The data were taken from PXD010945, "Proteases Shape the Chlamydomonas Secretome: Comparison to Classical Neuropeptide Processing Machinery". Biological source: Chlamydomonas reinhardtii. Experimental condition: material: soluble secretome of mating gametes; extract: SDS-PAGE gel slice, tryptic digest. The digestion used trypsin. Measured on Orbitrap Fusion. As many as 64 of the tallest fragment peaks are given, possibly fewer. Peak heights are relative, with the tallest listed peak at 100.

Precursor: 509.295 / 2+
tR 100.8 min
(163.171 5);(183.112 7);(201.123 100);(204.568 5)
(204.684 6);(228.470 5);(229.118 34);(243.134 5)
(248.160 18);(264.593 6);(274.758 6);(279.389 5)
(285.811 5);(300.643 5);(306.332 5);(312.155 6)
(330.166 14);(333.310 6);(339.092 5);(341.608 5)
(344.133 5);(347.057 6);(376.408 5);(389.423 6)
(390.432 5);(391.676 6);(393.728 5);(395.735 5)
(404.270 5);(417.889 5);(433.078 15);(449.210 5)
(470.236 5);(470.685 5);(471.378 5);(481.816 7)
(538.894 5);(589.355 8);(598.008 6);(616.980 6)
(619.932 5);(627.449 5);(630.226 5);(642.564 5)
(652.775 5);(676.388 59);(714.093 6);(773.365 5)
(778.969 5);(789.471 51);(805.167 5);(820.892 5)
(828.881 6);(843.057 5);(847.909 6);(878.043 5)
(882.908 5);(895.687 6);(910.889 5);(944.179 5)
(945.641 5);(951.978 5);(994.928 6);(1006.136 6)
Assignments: 248.160 y2; 589.355 y5; 676.388 y6; 789.471 y7; 229.118 b2; 201.123 a2; 243.134 internal EL; 312.155 internal ISE-H2O; 330.166 internal ISE
First choice: DLISELVTK, high, 98%
PTMs: none
Chemical formula: C45H80N10O16
Bonds covered: 4 of 8
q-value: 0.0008
From protein: Cytochrome P450 (CHLRE_01g007950v5, A0A2K3E587)
Taxon: Chlamydomonas reinhardtii
Order not fixed by the main ion series: D1-L2, E5-V7, T8-K9